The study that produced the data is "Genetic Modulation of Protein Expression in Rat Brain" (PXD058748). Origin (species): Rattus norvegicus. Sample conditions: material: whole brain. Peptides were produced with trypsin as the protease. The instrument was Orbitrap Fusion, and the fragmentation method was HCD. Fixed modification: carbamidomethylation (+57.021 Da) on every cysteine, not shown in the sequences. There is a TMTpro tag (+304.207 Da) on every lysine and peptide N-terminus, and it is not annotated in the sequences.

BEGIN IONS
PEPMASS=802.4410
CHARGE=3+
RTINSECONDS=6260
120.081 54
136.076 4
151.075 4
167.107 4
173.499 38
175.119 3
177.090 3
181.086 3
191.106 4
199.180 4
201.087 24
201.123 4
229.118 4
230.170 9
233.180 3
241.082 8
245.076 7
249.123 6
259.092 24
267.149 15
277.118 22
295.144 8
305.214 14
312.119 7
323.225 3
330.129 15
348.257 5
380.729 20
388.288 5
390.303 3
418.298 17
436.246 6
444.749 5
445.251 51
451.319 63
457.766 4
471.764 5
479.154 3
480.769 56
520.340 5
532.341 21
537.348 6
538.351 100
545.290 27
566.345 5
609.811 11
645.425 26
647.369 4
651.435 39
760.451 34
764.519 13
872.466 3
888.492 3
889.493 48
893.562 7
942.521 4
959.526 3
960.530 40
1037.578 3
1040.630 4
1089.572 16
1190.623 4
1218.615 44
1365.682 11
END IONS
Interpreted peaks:
120.081 → imm(F)
201.087 → EA internal
201.123 → IS internal
229.118 → LD internal
241.082 → EE-H2O internal
245.076 → DE internal
249.123 → EF-CO internal
259.092 → EE internal
267.149 → FF-CO internal
277.118 → EF internal
295.144 → FF internal
305.214 → whole tag
312.119 → EAE-H2O internal
330.129 → EAE internal
390.303 → a1
418.298 → b1
451.319 → y1
520.340 → y2-H2O
532.341 → b2
538.351 → y2
645.425 → b3
651.435 → y3
760.451 → b4
764.519 → y4
872.466 → b5-NH3
889.493 → b5
893.562 → y5
942.521 → b6-H2O
960.530 → b6
1040.630 → y6
1089.572 → b7
1190.623 → a8
1218.615 → b8
1365.682 → b9
Match: INLDEAEEFFELISK
Assignment confidence: secure, 99%
Modified residues: only the fixed ones
Theoretical neutral mass: 2404.3023 Da
Precursor mass error: -0.5 ppm
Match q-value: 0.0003
Source protein: Regulator of G-protein signaling 12 (Rgs12, O08774)
Measured neutral mass: 2404.301 Da